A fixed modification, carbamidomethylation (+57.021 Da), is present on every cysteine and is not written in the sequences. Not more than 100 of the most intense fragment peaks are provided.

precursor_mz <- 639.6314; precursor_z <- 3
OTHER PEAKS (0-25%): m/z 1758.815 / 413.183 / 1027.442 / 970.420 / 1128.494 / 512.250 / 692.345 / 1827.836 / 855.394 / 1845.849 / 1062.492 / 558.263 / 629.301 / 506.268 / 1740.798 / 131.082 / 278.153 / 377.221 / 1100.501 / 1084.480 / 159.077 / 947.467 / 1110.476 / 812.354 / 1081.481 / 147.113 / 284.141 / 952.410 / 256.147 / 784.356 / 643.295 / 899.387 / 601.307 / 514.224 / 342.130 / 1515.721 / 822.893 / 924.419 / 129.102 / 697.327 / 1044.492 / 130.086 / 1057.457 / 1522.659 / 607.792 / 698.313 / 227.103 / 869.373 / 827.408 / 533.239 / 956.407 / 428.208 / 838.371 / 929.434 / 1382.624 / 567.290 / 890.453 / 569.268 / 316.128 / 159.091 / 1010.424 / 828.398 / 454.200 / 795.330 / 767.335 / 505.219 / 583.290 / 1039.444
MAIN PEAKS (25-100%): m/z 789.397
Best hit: ASNERAPEDGTPWEVMK (secure, 99%)
PTMs: none | Calculated monoisotopic mass: 1915.8734 Da | Matched intensity: 88% | Backbone bonds with an ion: 15 of 16 | From protein: Zinc finger CCHC domain-containing protein 9-like (LOC113507649, A0A7E5X0Y8) | Taxon: Trichoplusia ni | Observed mass: 1915.872 Da | Order not fixed by the main ion series: P7-E8
What each peak is: 147.113 = y1, 278.153 = y2, 377.221 = y3, 506.268 = y4, 692.345 = y5, 789.397 = y6, 890.453 = y7, 947.467 = y8, 1062.492 = y9, 1515.721 = y13, 822.893 = y14 2+, 1758.815 = y15, 1845.849 = y16, 159.077 = b2, 558.263 = b5, 629.301 = b6, 855.394 = b8, 428.208 = b8 2+, 970.420 = b9, 1027.442 = b10, 514.224 = b10 2+, 1128.494 = b11, 129.102 = y1-H2O, 130.086 = y1-NH3, 1044.492 = y9-H2O, 1740.798 = y15-H2O, 1827.836 = y16-H2O, 838.371 = b8-NH3, 952.410 = b9-H2O, 1010.424 = b10-NH3, 505.219 = b10-H2O 2+, 1110.476 = b11-H2O, 1522.659 = b14-H2O, 131.082 = a2, 601.307 = a6, 827.408 = a8, 1100.501 = a11, 227.103 = PE internal, 256.147 = PW-CO internal, 284.141 = PW internal, 316.128 = WE internal, 342.130 = PED internal, 413.183 = PWE internal, 512.250 = PWEV internal, 643.295 = PWEVM internal, 159.091 = W immonium

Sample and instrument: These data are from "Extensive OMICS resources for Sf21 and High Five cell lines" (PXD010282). The study covers Spodoptera frugiperda and Trichoplusia ni. Experimental condition: strain: High Five; material: cells; extract: tryptic peptides, high pH reversed-phase prefractionated; method: MaxQuant Andromeda peak list, HCD FTMS. The digesting enzyme was trypsin. The software merged each recognised isotope cluster into one peak at charge 1.